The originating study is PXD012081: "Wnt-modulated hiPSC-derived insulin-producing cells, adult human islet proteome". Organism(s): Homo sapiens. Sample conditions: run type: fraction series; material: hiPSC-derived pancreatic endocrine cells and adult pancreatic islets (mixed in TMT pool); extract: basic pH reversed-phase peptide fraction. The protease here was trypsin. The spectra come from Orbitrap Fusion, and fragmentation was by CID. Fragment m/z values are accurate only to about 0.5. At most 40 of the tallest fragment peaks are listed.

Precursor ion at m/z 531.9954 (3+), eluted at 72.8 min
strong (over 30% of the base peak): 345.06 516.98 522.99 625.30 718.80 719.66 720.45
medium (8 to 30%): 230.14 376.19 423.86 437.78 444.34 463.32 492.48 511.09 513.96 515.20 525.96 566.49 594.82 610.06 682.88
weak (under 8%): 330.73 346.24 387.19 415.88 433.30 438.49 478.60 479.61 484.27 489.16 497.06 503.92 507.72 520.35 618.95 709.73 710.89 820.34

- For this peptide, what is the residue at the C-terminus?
  Lysine, i.e. K.

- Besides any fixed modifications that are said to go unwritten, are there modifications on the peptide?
  Yes, it carries a TMT 6/10/11-plex tag on the N-terminus, a TMT 6/10/11-plex tag on K1 and a TMT 6/10/11-plex tag on K7.

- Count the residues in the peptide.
  7 residues long.

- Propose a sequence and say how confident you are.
  [TMT6plex]-K[TMT6plex]TWWASK[TMT6plex] (prob. 98%)

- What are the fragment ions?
  345.06 = b2²⁺, 376.19 = y1, 437.78 = b3²⁺, 463.32 = y2, 525.96 = parent-H2O³⁺, 566.49 = b5²⁺, 610.06 = b6²⁺, 720.45 = y4

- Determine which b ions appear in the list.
  b2, b3, b5 and b6.